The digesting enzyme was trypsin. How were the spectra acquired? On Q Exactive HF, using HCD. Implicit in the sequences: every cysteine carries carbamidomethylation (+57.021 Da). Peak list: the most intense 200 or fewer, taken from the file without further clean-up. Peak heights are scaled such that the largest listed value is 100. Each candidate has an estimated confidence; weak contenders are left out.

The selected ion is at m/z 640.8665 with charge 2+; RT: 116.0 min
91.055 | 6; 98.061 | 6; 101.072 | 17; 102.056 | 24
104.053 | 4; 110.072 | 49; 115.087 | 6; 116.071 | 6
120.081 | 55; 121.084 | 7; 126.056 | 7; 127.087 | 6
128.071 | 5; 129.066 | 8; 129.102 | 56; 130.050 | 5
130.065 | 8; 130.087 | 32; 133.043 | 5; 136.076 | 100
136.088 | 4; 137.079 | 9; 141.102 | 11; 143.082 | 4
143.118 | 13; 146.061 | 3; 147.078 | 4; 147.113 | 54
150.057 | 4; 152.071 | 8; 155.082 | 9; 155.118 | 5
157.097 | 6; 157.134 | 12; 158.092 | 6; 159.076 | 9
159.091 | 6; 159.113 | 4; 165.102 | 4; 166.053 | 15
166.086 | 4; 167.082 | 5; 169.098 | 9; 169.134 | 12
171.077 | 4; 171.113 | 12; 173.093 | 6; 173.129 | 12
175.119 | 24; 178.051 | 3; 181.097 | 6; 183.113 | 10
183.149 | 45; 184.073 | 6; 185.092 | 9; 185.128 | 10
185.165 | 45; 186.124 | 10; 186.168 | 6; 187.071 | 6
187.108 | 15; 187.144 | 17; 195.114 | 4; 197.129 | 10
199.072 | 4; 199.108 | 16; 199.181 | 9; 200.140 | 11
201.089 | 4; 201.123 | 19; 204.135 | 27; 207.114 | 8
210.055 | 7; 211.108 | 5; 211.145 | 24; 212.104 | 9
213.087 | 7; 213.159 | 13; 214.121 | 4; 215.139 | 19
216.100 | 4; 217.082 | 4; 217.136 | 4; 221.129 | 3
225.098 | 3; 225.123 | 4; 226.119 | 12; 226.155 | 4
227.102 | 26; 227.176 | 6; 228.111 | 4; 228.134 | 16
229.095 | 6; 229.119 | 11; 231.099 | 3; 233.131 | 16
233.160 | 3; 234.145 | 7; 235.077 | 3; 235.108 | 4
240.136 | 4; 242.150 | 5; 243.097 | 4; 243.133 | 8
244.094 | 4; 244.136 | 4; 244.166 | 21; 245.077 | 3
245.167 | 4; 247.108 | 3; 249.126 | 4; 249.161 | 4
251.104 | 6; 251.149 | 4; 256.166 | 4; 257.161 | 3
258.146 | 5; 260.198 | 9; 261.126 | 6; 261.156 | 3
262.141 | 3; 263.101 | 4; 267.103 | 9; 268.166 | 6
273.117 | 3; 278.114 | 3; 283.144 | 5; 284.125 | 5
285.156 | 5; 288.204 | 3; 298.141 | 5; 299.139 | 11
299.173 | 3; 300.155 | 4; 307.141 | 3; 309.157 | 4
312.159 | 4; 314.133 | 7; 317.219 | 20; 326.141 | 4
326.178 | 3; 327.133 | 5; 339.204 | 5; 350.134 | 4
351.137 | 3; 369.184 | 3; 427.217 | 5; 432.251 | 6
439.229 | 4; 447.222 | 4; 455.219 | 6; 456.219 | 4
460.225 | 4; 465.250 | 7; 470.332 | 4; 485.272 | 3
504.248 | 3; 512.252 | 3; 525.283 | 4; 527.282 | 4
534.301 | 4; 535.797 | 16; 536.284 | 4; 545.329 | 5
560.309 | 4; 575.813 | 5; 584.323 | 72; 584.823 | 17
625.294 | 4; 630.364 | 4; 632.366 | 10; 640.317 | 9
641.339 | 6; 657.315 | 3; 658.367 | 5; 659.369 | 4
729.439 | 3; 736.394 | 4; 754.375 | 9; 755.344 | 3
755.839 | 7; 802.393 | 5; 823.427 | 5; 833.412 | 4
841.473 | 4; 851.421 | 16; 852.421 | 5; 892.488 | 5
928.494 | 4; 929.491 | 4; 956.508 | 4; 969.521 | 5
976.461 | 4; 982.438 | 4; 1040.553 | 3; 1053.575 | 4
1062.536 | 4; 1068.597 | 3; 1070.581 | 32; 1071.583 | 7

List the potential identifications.
1) LPPNNLSLDLGK: near certain, 99%

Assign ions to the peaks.
129.102 [y1-H2O], 130.087 [y1-NH3], 147.113 [y1], 183.149 [a2], 186.124 [y2-H2O], 187.108 [y2-NH3], 204.135 [y2], 211.145 [b2], 309.157 [internal-PPN], 317.219 [y3], 432.251 [y4], 439.229 [internal-PNNL], 527.282 [y10-NH3²⁺], 535.797 [y10²⁺], 536.284 [b5], 545.329 [y5], 575.813 [y11-NH3²⁺], 584.323 [y11²⁺], 584.823 [y11²⁺ isotope], 632.366 [y6], 736.394 [b7], 841.473 [y8-H2O], 956.508 [y9-NH3], 1070.581 [y10], 1071.583 [y10 isotope]